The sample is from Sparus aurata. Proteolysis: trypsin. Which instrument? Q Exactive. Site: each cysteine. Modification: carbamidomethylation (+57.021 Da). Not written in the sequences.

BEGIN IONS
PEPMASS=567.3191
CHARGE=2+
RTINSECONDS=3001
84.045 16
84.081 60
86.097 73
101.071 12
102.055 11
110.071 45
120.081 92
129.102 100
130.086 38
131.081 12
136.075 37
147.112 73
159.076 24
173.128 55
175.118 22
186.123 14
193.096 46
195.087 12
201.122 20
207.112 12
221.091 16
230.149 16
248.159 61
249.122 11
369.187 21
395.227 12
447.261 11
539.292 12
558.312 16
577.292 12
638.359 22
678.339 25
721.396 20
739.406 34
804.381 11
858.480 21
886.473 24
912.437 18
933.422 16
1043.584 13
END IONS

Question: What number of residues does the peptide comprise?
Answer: Residue count: 10.

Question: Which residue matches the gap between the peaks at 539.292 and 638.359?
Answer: Peak-to-peak difference 99.067; matches valine (V), residue mass 99.068.

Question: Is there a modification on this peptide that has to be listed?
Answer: Negative.

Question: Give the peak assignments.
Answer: y1 at 147.112, y2 at 248.159, y3 at 395.227, b3 at 369.187, b5 at 539.292, b6 at 638.359, b7 at 739.406, b8 at 886.473, y1-18 at 129.102, y1-17 at 130.086, y2-18 at 230.149, b7-18 at 721.396, a8 at 858.480, prec-18(2+) at 558.312, internal VT-28 at 173.128, internal VT at 201.122, internal TF at 249.122, imm(K-17) at 84.081, imm(L/I) at 86.097, imm(F) at 120.081

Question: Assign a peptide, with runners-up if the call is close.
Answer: RPDLGVTFTK, firm

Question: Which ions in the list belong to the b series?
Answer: b3, b5, b6, b7 and b8.

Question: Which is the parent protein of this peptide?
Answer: glycogenin glucosyltransferase (gyg1a, A0A671VJP0), residues 122 to 131 (other genes whose proteins hold it: 1).

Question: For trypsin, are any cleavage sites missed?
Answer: There are none.

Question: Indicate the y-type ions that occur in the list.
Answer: y1, y2 and y3.